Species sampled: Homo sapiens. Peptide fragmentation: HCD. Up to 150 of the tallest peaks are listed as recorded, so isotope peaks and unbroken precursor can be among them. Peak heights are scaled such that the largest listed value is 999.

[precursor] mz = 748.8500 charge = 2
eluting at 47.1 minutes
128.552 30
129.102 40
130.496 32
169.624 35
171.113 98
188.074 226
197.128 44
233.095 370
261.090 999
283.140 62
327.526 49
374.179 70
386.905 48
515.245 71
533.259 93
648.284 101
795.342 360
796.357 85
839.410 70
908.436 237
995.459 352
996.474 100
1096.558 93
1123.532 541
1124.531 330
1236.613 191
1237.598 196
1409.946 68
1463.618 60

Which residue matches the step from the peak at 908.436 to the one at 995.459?
Between the peaks lies a gap of 87.023, matching serine (S), for which the residue mass is 87.032.

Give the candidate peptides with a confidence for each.
MEIGASLFDEEGAK
Certainty: firm

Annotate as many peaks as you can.
| m/z | ion |
|---|---|
| 533.26 | y5 |
| 648.28 | y6 |
| 795.34 | y7 |
| 908.44 | y8 |
| 995.46 | y9 |
| 1123.53 | y11 |
| 1236.61 | y12 |
| 261.09 | b2 |
| 374.18 | b3 |
| 129.10 | y1-18 |
| 515.25 | y5-18 |
| 233.10 | a2 |
| 171.11 | int. IG |
| 1124.53 | y11 iso1 |

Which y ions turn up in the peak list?
y5, y6, y7, y8, y9, y11 and y12.

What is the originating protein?
Phosphoglycerate kinase 2 (PGK2, P07205), residues 251 to 264.

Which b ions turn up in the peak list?
b2 and b3.

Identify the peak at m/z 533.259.
The peak at m/z 533.259 is y5: the last 5 residues (EEGAK), charge 1+.